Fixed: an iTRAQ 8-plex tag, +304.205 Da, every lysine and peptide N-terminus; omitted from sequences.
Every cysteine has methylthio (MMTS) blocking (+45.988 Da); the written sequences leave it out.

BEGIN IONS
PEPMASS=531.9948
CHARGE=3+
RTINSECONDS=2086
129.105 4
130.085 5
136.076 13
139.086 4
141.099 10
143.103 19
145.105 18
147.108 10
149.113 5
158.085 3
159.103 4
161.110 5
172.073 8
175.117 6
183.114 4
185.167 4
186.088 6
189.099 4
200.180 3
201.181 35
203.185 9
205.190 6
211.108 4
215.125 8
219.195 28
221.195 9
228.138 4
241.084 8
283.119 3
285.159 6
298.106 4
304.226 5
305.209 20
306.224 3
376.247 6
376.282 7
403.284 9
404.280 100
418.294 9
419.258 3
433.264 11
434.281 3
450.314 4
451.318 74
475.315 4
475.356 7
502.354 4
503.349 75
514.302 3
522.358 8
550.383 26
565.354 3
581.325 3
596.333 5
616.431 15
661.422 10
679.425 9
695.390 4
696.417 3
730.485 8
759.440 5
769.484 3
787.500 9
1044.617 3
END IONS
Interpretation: VVINGQEVK, probability 0.99
PTMs: only the fixed ones
Formula: C57[13C]14H124N18[15N]2O20
Monoisotopic mass: 1592.9711 Da
Intensity explained: 50%
Bond coverage: 8 of 8
Order not fixed by the main ion series: none
Marked peaks: 404.280 (b1); 503.349 (b2); 451.318 (y1); 550.383 (y2); 616.431 (b3); 661.422 (y3-H2O); 787.500 (b5); 679.425 (y3); 172.073 (internal NG); 730.485 (b4); 376.282 (a1); 475.356 (a2); 186.088 (internal GQ); 769.484 (b5-H2O); 1044.617 (b7)

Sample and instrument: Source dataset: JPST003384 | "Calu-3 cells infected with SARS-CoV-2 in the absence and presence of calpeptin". Sample source (organism): Homo sapiens. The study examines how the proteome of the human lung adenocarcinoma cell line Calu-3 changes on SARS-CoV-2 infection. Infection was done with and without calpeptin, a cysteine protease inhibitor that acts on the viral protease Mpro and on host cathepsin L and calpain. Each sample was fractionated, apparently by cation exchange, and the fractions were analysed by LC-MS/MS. Experimental condition: strain: Calu-3; material: cells. Digestion enzyme: trypsin. Spectra from TripleTOF 5600.